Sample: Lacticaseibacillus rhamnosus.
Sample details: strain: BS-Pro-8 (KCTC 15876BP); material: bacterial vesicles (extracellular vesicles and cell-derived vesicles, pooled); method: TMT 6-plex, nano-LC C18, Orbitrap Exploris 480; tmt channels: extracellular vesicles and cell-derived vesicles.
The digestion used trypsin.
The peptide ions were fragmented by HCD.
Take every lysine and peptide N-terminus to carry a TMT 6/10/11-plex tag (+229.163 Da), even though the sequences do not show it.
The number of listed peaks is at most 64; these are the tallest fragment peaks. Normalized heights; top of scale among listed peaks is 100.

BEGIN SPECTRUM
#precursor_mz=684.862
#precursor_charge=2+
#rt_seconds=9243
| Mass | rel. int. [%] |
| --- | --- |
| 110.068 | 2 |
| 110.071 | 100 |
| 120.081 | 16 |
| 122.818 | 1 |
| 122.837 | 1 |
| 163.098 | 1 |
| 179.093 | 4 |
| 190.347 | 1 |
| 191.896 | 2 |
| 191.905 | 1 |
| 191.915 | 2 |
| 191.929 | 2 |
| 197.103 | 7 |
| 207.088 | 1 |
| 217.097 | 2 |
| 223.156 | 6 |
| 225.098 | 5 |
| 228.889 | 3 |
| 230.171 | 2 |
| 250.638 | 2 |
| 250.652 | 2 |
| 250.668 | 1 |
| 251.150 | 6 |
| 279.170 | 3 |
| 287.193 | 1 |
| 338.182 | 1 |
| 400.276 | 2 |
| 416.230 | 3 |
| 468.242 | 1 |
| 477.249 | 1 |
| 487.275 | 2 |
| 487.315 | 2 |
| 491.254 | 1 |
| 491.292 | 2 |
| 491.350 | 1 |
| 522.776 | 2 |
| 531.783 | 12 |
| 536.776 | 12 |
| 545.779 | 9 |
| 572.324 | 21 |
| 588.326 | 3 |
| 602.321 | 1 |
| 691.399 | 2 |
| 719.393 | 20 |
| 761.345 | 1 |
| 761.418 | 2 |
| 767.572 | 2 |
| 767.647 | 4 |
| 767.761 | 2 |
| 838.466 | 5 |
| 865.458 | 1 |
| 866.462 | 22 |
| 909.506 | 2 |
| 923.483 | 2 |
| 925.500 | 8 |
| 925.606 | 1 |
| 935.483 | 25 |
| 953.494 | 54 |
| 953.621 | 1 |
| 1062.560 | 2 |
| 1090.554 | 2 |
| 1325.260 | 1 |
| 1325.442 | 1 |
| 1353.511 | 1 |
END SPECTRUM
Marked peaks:
279.170  y2+ +IF
416.230  y3+ +H
287.193  b1+ +G
400.276  b2+ +I
572.324  b4+ +GD
719.393  b5+ +F
866.462  b6+ +F
953.494  b7+ +S
1090.554  b8+ +H
545.779  b8++
602.321  b9++ +I
935.483  b7-H2O+
536.776  b8-H2O++
691.399  a5+
838.466  a6+
925.500  a7+
1062.560  a8+
197.103  SH-CO internal
207.088  SH-H2O internal
223.156  HI-CO internal
225.098  SH internal
251.150  HI internal
338.182  SHI internal
110.071  imm H
120.081  imm F
230.171  whole tag
First choice: GIGDFFSHIF
P(correct): 99%
Modifications: only the fixed ones
Calculated mass: 1367.7077 Da
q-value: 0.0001
Precursor neutral mass: 1367.709 Da
Residues whose order the peaks leave open: G3-D4